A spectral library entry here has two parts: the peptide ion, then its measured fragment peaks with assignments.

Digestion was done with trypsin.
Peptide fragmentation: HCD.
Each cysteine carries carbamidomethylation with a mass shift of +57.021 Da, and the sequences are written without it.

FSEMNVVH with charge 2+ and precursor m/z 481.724
```
102.055=36 = imm(E)
103.054=23
104.052=32 = imm(M)
110.071=136 = imm(H)
120.081=999 = imm(F)
120.092=34
129.102=115
130.065=19
130.086=23
136.076=37
147.113=31
149.802=14
152.072=16
156.077=334 = y1
162.092=67
167.080=21
175.119=24
182.380=16
186.124=23 = internal NV-CO
189.087=25
199.072=15
201.124=22
207.112=177 = a2
214.119=32 = internal NV
217.078=22
217.099=39 = b2-H2O
217.137=16
235.107=52 = b2
246.090=40 = internal MN
255.145=158 = y2
306.749=15
313.192=13
343.167=18
345.161=43 = internal MNV
354.216=26 = y3
357.123=26 = internal EMN-H2O
375.135=34 = internal EMN
434.187=19
446.212=18
456.193=20
462.168=26 = internal SEMN
468.258=19 = y4
474.201=32 = internal EMNV
533.090=14
533.243=20
561.235=40
599.294=61 = y5
720.371=16
728.340=25 = y6
815.370=40 = y7
```
How sure: 99%

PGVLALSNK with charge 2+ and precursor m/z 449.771
```
106.897=78
112.459=63
127.087=132 = a2
129.102=508 = y1-H2O
130.086=116 = y1-NH3
135.754=63
147.113=167 = y1
155.081=999 = b2
156.118=82
196.283=80
217.108=83
226.154=80 = a3
244.130=86 = y2-NH3
254.149=528 = b3
261.157=179 = y2
270.182=79 = internal GVL
339.238=104
341.216=117 = internal GVLA
348.187=352 = y3
356.975=323
393.084=102
396.170=69
438.269=135 = b5
461.273=213 = y4
502.748=81
532.310=402 = y5
645.394=356 = y6
744.461=108 = y7
801.481=433 = y8
```
How sure: 99%

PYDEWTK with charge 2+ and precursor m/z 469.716
```
101.107=52 = imm(K)
102.055=64 = imm(E)
104.052=45
105.066=42
110.071=202
120.081=169
129.067=37
129.102=999 = y1-H2O
130.065=313
130.086=499 = y1-NH3
136.075=597 = imm(Y)
143.082=35
147.113=668 = y1
156.078=70
159.091=515 = imm(W)
173.128=59
175.120=93
183.150=67
197.129=44
201.124=120
210.026=41
211.145=50
212.140=42
217.085=45
230.150=148 = y2-H2O
232.110=50
233.097=55
233.128=953 = a2
240.134=87
245.077=111 = internal DE
248.160=603 = y2
250.118=65
258.144=66
261.124=136 = b2
270.124=41 = internal WT-H2O
276.871=33
279.098=254 = internal YD
284.663=64
288.135=116 = internal WT
297.870=50
298.119=46
332.141=56
376.150=229 = b3
408.141=400 = internal YDE
431.156=138 = internal DEW
434.239=393 = y3
477.200=92 = a4
505.193=251 = b4
514.195=40
532.203=99 = internal DEWT
545.272=100 = y4-H2O
547.306=52
563.282=276 = y4
566.223=129
568.319=182
594.222=66 = internal YDEW
660.294=71 = y5-H2O
663.273=62
678.309=613 = y5
679.073=39
695.271=66
710.371=76
823.362=111 = y6-H2O
841.371=982 = y6
```
How sure: 99%

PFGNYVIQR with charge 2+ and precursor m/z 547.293
```
120.081=642 = imm(F)
129.102=204
130.087=163
136.076=213 = imm(Y)
147.113=217
175.119=540 = y1
195.114=135
217.133=660 = a2
227.103=147
236.102=133
245.127=139 = b2
266.188=128
286.151=129 = y2-NH3
288.203=115
306.535=106
312.192=146
351.166=120
379.200=148
448.258=181
450.233=605
451.265=448
476.254=259
486.294=139
515.326=122 = y4
519.295=755
549.177=120
564.353=223
678.393=578 = y5
679.409=116
792.448=174
797.464=130
849.455=999 = y7
864.465=507
979.490=970 = y8-NH3
996.524=693 = y8
```
How sure: 99%